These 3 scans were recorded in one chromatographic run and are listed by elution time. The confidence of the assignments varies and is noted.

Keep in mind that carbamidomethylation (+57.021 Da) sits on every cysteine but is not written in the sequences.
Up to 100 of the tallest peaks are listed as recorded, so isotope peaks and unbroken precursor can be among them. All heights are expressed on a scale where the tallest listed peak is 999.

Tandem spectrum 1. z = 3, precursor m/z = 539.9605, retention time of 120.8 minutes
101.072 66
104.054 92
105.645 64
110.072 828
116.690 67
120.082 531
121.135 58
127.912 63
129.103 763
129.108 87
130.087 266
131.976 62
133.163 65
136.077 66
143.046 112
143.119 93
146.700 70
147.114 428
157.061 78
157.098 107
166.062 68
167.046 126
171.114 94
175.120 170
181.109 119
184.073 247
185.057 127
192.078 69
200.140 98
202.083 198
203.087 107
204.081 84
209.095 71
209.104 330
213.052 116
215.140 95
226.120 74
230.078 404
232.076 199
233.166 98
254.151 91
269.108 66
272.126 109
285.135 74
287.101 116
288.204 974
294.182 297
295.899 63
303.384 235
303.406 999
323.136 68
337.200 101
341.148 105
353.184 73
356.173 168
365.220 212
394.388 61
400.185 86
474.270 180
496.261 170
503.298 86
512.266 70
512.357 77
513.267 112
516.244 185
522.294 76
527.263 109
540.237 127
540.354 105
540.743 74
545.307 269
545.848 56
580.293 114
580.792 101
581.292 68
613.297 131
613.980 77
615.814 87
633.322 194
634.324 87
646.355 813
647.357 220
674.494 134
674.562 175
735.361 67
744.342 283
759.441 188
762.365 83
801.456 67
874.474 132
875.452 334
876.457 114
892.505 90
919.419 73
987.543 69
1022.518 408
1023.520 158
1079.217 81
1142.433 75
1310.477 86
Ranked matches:
* ACIGAGVDLITAADIR via the M+2 peak: firm
Theoretical neutral mass: 1614.8399 Da
Matched intensity: 21%
Taxon: Drosophila melanogaster
Marked peaks:
175.120 y1 +R
288.204 y2 +I
474.270 y4 +AD
545.307 y5 +A
646.355 y6 +T
759.441 y7 +I
987.543 y9 +DL
232.076 b2 +AC
744.342 b8
204.081 a2
272.126 internal GVD
647.357 y6 M+1

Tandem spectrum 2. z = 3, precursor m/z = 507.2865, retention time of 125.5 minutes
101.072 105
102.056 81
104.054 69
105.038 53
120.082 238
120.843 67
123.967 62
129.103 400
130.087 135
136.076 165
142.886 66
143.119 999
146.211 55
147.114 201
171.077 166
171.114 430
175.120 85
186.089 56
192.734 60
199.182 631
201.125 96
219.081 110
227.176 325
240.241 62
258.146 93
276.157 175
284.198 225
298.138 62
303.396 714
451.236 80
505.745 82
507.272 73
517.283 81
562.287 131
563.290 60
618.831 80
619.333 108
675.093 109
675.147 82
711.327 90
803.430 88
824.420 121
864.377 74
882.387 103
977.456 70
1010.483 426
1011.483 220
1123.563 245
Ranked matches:
* GIILIGEIGGVAEEK with a sodium ion in place of a proton (+21.982 Da); the site is not settled: good
Taxon: Drosophila melanogaster
Marked peaks:
147.114 y1 +K
276.157 y2 +E
711.327 y7
824.420 y8 +I
1010.483 y10 +GE
1123.563 y11 +I
562.287 y11 2+
618.831 y12 2+ +L
171.114 b2 +GI
284.198 b3 +I
129.103 y1-H2O
130.087 y1-NH3
258.146 y2-H2O
143.119 a2
199.182 internal II-CO
227.176 internal II
102.056 immonium E
619.333 y12 2+ M+1
1011.483 y10 M+1

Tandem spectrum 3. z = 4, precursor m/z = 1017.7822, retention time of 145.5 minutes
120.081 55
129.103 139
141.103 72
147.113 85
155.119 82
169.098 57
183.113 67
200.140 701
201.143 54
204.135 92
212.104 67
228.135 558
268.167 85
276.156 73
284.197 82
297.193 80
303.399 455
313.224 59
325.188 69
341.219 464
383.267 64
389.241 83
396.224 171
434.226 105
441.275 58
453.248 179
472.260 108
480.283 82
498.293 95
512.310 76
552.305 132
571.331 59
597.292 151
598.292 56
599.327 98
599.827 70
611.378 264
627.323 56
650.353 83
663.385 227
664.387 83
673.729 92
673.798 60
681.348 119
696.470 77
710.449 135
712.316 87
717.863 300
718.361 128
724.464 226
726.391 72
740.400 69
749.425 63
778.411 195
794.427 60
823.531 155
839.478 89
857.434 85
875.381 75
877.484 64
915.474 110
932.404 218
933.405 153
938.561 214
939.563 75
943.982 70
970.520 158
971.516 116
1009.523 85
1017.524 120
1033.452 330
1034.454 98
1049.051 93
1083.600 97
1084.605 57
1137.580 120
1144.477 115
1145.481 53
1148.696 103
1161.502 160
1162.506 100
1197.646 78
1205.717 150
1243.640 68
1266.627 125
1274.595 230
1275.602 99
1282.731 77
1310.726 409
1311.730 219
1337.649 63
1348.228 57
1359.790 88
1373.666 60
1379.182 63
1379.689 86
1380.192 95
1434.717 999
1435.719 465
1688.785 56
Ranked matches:
* NILMVANEVGRLPPTFLDASKIANEVLQTGYDYTEGK via the M+1 peak: tentative
* NILMVANEVGRLPPTFLDASKIAN(deam)EVLQTGYDYTEGK: speculative
Taxon: Drosophila melanogaster
Marked peaks for the leading candidate:
147.113 y1 +K
204.135 y2 +G
434.226 y4 +TE
597.292 y5 +Y
712.316 y6 +D
875.381 y7 +Y
932.404 y8 +G
1033.452 y9 +T
1161.502 y10 +Q
1274.595 y11 +L
1373.666 y12 +V
1379.182 y25 2+
1009.523 y27 3+ +RL
228.135 b2 +NI
341.219 b3 +L
472.260 b4 +M
571.331 b5 +V
1197.646 b11
599.327 b11 2+
1310.726 b12 +L
129.103 y1-H2O
1144.477 y10-NH3
200.140 a2
313.224 a3
1282.731 a12
1017.524 parent 4+
120.081 immonium F
201.143 a2 M+1
598.292 y5 M+1
599.827 b11 2+ M+1
933.405 y8 M+1
1034.454 y9 M+1
1145.481 y10-NH3 M+1
1162.506 y10 M+1
1275.602 y11 M+1
1311.730 b12 M+1
1379.689 y25 2+ M+1
1380.192 y25 2+ M+2

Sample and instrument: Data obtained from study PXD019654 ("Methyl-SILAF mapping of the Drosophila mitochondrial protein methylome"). The sample was prepared from Drosophila melanogaster. Digestion of the proteins employed trypsin. Fragment ions were generated by HCD.